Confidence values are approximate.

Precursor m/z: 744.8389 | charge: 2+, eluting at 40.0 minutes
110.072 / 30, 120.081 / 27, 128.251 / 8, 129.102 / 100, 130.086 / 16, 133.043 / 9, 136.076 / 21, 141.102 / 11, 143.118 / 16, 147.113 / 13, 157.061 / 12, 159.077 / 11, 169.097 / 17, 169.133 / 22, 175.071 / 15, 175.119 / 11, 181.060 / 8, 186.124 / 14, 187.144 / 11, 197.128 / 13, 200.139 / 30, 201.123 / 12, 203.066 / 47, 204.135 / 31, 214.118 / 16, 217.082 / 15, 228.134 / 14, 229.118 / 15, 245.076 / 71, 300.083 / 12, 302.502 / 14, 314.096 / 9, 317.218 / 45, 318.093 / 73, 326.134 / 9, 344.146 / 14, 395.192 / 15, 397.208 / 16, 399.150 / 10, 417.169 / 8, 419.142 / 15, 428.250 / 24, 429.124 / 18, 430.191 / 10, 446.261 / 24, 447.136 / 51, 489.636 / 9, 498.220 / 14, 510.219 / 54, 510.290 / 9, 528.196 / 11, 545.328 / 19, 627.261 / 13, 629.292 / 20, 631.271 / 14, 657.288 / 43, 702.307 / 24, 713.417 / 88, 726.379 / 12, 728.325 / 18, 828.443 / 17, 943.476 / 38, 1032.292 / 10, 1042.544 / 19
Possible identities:
- SDDEVDDPAVE[Carbamidomethyl]LK (confidence 0.25)
- SDDEVDDPAVELK[Carbamidomethyl] (confidence 0.15)
- another sequence or form (confidence 0.60)
These differ only in where the modification sits.
Fragment annotation for the leading candidate:
110.072 / 30 = none, 120.081 / 27 = none, 128.251 / 8 = none, 129.102 / 100 = y1-H2O+, 130.086 / 16 = y1-NH3+, 133.043 / 9 = none, 136.076 / 21 = none, 141.102 / 11 = none, 143.118 / 16 = none, 147.113 / 13 = y1+, 157.061 / 12 = none, 159.077 / 11 = none, 169.097 / 17 = none, 169.133 / 22 = none, 175.071 / 15 = a2+, 175.119 / 11 = none, 181.060 / 8 = none, 186.124 / 14 = none, 187.144 / 11 = none, 197.128 / 13 = none, 200.139 / 30 = none, 201.123 / 12 = none, 203.066 / 47 = b2+, 204.135 / 31 = none, 214.118 / 16 = none, 217.082 / 15 = none, 228.134 / 14 = none, 229.118 / 15 = none, 245.076 / 71 = none, 300.083 / 12 = b3-H2O+, 302.502 / 14 = none, 314.096 / 9 = none, 317.218 / 45 = none, 318.093 / 73 = b3+, 326.134 / 9 = internal-DEV-H2O, 344.146 / 14 = internal-DEV, 395.192 / 15 = none, 397.208 / 16 = none, 399.150 / 10 = internal-DDPA, 417.169 / 8 = none, 419.142 / 15 = a4+, 428.250 / 24 = y3-H2O+, 429.124 / 18 = b4-H2O+, 430.191 / 10 = none, 446.261 / 24 = y3+, 447.136 / 51 = b4+, 489.636 / 9 = none, 498.220 / 14 = none, 510.219 / 54 = none, 510.290 / 9 = none, 528.196 / 11 = b5-H2O+, 545.328 / 19 = y4+, 627.261 / 13 = none, 629.292 / 20 = none, 631.271 / 14 = none, 657.288 / 43 = none, 702.307 / 24 = none, 713.417 / 88 = y6+, 726.379 / 12 = none, 728.325 / 18 = none, 828.443 / 17 = y7+, 943.476 / 38 = y8+, 1032.292 / 10 = none, 1042.544 / 19 = y9+

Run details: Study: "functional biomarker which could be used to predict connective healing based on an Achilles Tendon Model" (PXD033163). Sample from Homo sapiens. Sample details: material: Achilles tendon biopsy; clinical group: acute Achilles tendon rupture; method: C18 nanoLC, Q Exactive HF, data-dependent HCD. The digest was prepared with trypsin. Ion dissociation was performed by HCD.